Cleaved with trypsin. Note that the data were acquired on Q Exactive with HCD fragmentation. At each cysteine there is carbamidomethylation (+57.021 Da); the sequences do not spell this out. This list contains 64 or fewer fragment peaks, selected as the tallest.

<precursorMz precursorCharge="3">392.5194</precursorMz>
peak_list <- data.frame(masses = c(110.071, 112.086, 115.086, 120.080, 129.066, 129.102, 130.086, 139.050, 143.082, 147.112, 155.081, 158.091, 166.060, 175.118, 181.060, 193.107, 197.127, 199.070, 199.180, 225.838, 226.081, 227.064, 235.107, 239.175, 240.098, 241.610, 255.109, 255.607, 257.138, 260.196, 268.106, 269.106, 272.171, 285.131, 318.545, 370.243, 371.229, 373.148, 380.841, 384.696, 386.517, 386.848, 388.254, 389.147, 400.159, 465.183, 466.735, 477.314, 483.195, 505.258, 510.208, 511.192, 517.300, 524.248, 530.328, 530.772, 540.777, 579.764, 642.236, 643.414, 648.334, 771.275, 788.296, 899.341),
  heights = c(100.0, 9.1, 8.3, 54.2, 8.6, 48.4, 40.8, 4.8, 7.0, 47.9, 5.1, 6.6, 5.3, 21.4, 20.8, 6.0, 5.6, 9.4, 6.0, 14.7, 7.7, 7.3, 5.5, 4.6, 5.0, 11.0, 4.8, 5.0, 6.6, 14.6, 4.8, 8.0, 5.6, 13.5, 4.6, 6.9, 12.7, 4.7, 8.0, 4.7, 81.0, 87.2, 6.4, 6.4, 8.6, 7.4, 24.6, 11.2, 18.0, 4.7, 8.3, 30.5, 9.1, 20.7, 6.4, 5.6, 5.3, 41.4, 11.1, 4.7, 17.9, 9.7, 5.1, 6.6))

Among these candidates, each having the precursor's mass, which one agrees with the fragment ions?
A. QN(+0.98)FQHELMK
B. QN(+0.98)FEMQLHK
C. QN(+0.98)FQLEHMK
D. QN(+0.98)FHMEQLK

Option D. The matched b and y ions number 3 for A, 3 for B, 3 for C and 8 for D.

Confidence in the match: 0.99
Matched peaks: imm H 110.07, imm F 120.08, y1-H2O 129.10, y1-NH3 130.09, y1 147.11, b2-H2O 226.08, b2-NH3 227.06, b4-H2O²⁺ 255.61, internal FH-CO 257.14, y2 260.20, internal HM 269.11, internal FH 285.13, y3-H2O 370.24, y3-NH3 371.23, b3-H2O 373.15, precursor-H2O³⁺ 386.52, precursor-NH3³⁺ 386.85, y3 388.25, internal MEQ 389.15, internal N(+0.98)FH 400.16, y7²⁺ 466.74, b4-H2O 510.21, b4-NH3 511.19, y4 517.30, y8²⁺ 524.25, b5-NH3 642.24, y5 648.33, b6-NH3 771.28, b6 788.30